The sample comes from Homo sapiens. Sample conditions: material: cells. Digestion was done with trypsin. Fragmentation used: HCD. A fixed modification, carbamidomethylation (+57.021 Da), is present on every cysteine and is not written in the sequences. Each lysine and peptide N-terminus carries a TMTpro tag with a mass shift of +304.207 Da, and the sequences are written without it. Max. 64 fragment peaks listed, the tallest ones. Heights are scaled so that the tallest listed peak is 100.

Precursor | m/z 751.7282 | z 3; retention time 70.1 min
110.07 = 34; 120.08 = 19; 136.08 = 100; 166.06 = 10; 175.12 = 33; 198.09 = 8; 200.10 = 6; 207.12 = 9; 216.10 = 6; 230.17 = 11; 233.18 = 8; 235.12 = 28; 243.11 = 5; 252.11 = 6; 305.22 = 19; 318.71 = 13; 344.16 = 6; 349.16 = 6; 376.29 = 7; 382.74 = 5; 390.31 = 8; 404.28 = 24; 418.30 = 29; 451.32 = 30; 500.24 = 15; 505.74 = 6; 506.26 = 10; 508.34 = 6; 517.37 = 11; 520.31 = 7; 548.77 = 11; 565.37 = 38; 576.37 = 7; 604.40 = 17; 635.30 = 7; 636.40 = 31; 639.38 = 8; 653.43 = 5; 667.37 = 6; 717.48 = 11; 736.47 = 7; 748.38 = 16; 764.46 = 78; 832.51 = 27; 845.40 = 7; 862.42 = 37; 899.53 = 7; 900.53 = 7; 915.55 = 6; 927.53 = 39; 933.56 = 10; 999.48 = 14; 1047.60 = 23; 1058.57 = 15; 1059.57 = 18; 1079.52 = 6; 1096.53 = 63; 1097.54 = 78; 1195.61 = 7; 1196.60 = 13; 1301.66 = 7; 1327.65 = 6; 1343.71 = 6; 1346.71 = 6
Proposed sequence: IFAQYMVPHNLETTER [near certain]
Modifications: only the fixed ones
Chemical formula: C95[13C]7H158N24[15N]2O29S
Theoretical neutral mass: 2252.1584 Da
Error: +1.9 ppm
Matched intensity: 71%
Backbone bonds with an ion: 13 of 15
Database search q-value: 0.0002
Source protein: Sister chromatid cohesion protein PDS5 homolog B (PDS5B, Q9NTI5)
Precursor neutral mass: 2252.163 Da
Annotation: 110.07 H immonium, 120.08 F immonium, 136.08 Y immonium, 175.12 y1, 200.10 internal AQ, 207.12 internal PH-CO, 235.12 internal PH, 252.11 internal HN, 305.22 cleaved tag, 349.16 internal PHN, 390.31 a1, 418.30 b1, 500.24 y8++, 506.26 y4, 548.77 y9++, 565.37 b2, 635.30 y5, 636.40 b3, 736.47 a4, 748.38 y6, 764.46 b4, 845.40 y7-NH3, 862.42 y7, 899.53 a5, 900.53 a5 13C, 927.53 b5, 999.48 y8, 1058.57 b6, 1059.57 b6 13C, 1096.53 y9, 1097.54 y9 13C, 1195.61 y10